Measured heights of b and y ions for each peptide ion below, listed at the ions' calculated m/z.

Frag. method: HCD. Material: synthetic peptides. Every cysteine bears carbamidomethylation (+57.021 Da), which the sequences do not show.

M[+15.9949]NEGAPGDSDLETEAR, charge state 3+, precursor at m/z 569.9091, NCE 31
175.119 : 14 <y1> | 238.627 : 1 <y4++> | 246.156 : 42 <y2> | 262.086 : 33 <b2> | 359.690 : 1 <y6++> |
375.199 : 8 <y3> | 391.128 : 27 <b3> | 448.150 : 21 <b4> | 476.246 : 31 <y4> | 519.187 : 100 <b5> |
595.270 : 18 <y11++> | 605.289 : 74 <y5> | 616.240 : 1 <b6> | 630.789 : 1 <y12++> | 673.261 : 6 <b7> |
718.373 : 29 <y6> | 788.288 : 10 <b8> | 833.400 : 12 <y7> | 875.320 : 3 <b9> | 920.432 : 7 <y8> |
990.347 : 17 <b10> | 1035.459 : 1 <y9> | 1092.480 : 4 <y10> | 1189.533 : 1 <y11>

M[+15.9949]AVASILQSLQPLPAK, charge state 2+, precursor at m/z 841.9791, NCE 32
147.113 : 8 <y1> | 218.150 : 5 <y2> | 219.080 : 54 <b2> | 315.203 : 80 <y3> | 318.148 : 100 <b3> |
389.185 : 21 <b4> | 428.287 : 4 <y4> | 476.217 : 9 <b5> | 525.340 : 65 <y5> | 589.301 : 6 <b6> |
653.398 : 7 <y6> | 683.409 : 1 <y13++> | 702.385 : 4 <b7> | 766.482 : 8 <y7> | 853.514 : 26 <y8> |
917.476 : 2 <b9> | 981.573 : 22 <y9> | 1030.560 : 1 <b10> | 1094.657 : 44 <y10> | 1158.619 : 2 <b11> |
1207.741 : 14 <y11> | 1294.773 : 27 <y12> | 1365.810 : 36 <y13> | 1464.878 : 7 <y14> | 1535.916 : 1 <y15>

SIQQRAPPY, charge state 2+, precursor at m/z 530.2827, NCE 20
182.081 : 1 <y1> | 201.123 : 20 <b2> | 279.134 : 16 <y2> | 329.182 : 11 <b3> | 342.693 : 6 <b6++> |
376.187 : 100 <y3> | 391.219 : 24 <b7++> | 430.225 : 62 <y7++> | 439.746 : 21 <b8++> | 447.224 : 13 <y4> |
457.241 : 3 <b4> | 486.767 : 3 <y8++> | 603.325 : 10 <y5> | 613.342 : 16 <b5> | 684.379 : 91 <b6> |
731.383 : 21 <y6> | 781.432 : 10 <b7> | 859.442 : 36 <y7>

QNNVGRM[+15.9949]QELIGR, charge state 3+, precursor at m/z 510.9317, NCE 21
232.140 : 3 <y2> | 243.109 : 6 <b2> | 345.224 : 10 <y3> | 357.152 : 1 <b3> | 408.693 : 3 <b7++> |
431.726 : 3 <y7++> | 456.220 : 2 <b4> | 458.309 : 14 <y4> | 509.777 : 5 <y8++> | 537.243 : 4 <b9++> |
538.287 : 100 <y9++> | 587.351 : 6 <y5> | 587.822 : 15 <y10++> | 644.843 : 20 <y11++> | 701.865 : 7 <y12++>

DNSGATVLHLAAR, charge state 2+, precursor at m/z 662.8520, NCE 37
175.119 : 28 <y1> | 230.077 : 61 <b2> | 246.156 : 13 <y2> | 317.109 : 9 <b3> | 317.193 : 36 <y3> |
340.714 : 12 <y6++> | 374.131 : 7 <b4> | 390.248 : 6 <y7++> | 430.277 : 50 <y4> | 440.772 : 12 <y8++> |
445.168 : 6 <b5> | 476.290 : 6 <y9++> | 504.801 : 7 <y10++> | 546.215 : 5 <b6> | 548.317 : 11 <y11++> |
567.336 : 93 <y5> | 680.420 : 100 <y6> | 758.368 : 1 <b8> | 779.489 : 51 <y7> | 880.536 : 68 <y8> |
895.427 : 3 <b9> | 951.573 : 23 <y9> | 1008.595 : 40 <y10> | 1079.548 : 1 <b11> | 1095.627 : 27 <y11>

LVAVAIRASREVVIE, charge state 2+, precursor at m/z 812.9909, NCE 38
148.060 : 30 <y1> | 213.160 : 100 <b2> | 261.145 : 23 <y2> | 284.197 : 86 <b3> | 383.265 : 17 <b4> |
519.333 : 21 <b10++> | 583.854 : 48 <b11++> | 633.388 : 30 <b12++> | 682.922 : 42 <b13++> | 706.915 : 12 <y13++> |
723.488 : 10 <b7> | 739.464 : 23 <b14++> | 902.494 : 22 <y8>

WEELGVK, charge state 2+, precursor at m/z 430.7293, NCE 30
147.113 : 44 <y1> | 246.181 : 13 <y2> | 303.203 : 42 <y3> | 316.129 : 10 <b2> | 416.287 : 36 <y4> |
445.172 : 3 <b3> | 545.329 : 55 <y5> | 674.372 : 100 <y6> | 714.346 : 1 <b6>

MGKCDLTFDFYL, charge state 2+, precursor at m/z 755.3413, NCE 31
132.102 : 12 <y1> | 189.069 : 2 <b2> | 295.165 : 100 <y2> | 317.164 : 6 <b3> | 442.234 : 6 <y3> |
477.195 : 9 <b4> | 534.728 : 66 <b9++> | 592.222 : 16 <b5> | 608.262 : 14 <b10++> | 705.306 : 32 <b6> |
806.354 : 22 <b7> | 953.422 : 16 <b8> | 1068.449 : 56 <b9> | 1215.517 : 51 <b10> | 1378.635 : 5 <y11>